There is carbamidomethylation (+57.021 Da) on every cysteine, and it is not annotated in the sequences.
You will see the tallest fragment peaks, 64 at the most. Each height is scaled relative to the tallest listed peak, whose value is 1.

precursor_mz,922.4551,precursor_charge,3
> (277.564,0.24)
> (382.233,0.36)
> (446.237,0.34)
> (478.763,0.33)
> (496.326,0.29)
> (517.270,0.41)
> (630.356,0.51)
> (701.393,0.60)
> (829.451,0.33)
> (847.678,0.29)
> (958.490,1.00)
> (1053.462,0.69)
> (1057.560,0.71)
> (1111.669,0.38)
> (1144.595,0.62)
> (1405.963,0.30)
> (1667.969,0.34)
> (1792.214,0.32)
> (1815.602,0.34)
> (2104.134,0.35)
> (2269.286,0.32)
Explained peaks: y9 = 958.490, y10 = 1057.560, b9 = 1053.462, y11 = 1144.595, y7 = 701.393, y6 = 630.356, y5 = 517.270, y4 = 446.237, y8 = 829.451
ID: MEEINEHVAPSEAALSVEQALAAAER
Confidence in the match: 90%
Mods: none
Chemical formula: C116H189N33O43S
Theoretical neutral mass: 2764.3338 Da
Mass error: +3.5 ppm
Matched intensity: 57%
Bonds covered: 9 of 25
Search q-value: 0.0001
Source protein: Multifunctional protein CAD (CAD, A0A671UBA5)
Residues: 533-558
Species: Sparus aurata
Neutral mass: 2764.343 Da
Order not shown by the fragments: M1-A9, P10-L15, A23-R26

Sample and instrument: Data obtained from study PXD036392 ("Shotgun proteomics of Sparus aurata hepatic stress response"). The material is from Sparus aurata. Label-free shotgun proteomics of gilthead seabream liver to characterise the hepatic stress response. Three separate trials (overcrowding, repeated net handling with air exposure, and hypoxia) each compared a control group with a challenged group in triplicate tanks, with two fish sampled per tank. Conditions of this sample: material: liver; trial: overcrowding; time: 54 days. Digestion of the proteins employed trypsin. Source instrument: Q Exactive.